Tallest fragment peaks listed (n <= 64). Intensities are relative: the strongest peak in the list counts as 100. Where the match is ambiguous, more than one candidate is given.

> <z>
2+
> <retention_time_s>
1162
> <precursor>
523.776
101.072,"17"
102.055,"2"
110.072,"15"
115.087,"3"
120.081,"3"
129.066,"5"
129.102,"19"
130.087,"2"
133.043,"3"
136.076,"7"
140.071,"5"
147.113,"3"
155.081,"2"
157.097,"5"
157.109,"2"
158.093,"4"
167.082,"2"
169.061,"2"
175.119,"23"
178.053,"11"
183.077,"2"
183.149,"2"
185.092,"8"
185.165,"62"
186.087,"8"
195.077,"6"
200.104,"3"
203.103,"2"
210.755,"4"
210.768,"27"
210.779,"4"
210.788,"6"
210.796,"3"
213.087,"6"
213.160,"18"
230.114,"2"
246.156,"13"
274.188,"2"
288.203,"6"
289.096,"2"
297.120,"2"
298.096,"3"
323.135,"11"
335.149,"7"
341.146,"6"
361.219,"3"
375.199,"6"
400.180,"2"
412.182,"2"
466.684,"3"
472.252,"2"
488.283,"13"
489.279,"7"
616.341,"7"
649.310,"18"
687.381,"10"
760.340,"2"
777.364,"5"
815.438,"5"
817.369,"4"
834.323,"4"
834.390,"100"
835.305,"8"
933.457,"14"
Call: IVGQC(+57.02)QSVR
Est. probability: 0.99
Modified residues: carbamidomethylation on C5
Chemical formula: C42H75N15O14S
Share of listed intensity explained: 57%
Observed mass: 1045.537 Da
Order not shown by the fragments: none
What each peak is: imm. Q at 101.072, int(VG-CO) at 129.102, imm. C(cam) at 133.043, int(VG) at 157.097, y1-H2O at 157.109, y1-NH3 at 158.093, y1 at 175.119, a2 at 185.165, int(GQ) at 186.087, b2 at 213.160, y2 at 274.188, int(QC(+57.02)) at 289.096, y3 at 361.219, y4-NH3 at 472.252, y4 at 489.279, y5 at 649.310, y6-NH3 at 760.340, y6 at 777.364, y7-NH3 at 817.369, y7 at 834.390, y8 at 933.457

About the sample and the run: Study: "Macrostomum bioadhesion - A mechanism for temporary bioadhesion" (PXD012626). The sample originates from Macrostomum lignano. Enzyme: trypsin. Instrument used: Q Exactive. Fragmentation used: HCD.